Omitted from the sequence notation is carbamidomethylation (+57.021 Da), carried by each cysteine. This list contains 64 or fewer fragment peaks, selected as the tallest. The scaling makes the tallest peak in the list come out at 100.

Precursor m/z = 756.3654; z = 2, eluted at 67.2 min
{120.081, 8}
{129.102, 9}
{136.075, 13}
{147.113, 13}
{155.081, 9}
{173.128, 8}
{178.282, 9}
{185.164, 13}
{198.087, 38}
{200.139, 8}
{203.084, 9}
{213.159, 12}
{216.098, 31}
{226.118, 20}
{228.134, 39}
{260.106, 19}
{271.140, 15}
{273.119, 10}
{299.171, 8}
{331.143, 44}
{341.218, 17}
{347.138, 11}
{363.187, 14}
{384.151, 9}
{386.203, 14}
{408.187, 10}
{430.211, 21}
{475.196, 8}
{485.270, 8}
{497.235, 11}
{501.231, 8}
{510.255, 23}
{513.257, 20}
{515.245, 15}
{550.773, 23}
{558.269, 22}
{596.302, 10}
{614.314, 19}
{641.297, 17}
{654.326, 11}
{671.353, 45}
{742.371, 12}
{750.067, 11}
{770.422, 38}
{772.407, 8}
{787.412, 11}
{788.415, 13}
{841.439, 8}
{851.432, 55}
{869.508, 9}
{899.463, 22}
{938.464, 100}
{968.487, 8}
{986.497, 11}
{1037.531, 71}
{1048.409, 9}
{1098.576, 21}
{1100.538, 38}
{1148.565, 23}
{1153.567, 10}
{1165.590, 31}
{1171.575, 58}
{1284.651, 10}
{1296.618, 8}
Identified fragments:
ion	m/z
y1	147.113
y3	363.187
y4	510.255
y5	641.297
y7	851.432
y8	938.464
y9	1037.531
y10	1165.590
b3	216.098
b4	347.138
b5	475.196
y1-H2O	129.102
y10-NH3	1148.565
b3-H2O	198.087
int AMQ	331.143
int AMQV	430.211
F immonium	120.081
Proposed peptide: GSAMQVSPLMFTDK
Confidence: 0.99
Other possibilities: none
Formula: C65H106N16O21S2
Monoisotopic mass: 1510.7160 Da
Matched intensity: 41%
Bond coverage: 9 of 13
Residues the ladder does not order: G1-A3, P8-L9, T12-D13

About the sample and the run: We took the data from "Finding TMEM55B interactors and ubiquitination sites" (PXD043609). Biological source: Homo sapiens. Recorded for this sample: strain: U2OS; material: cells; genotype: overexpression of TMEM55B-GFP; extract: GFP immunoprecipitation, gel bands. Proteins were digested with trypsin. Fragment spectra were generated by HCD and measured on Orbitrap Fusion Lumos.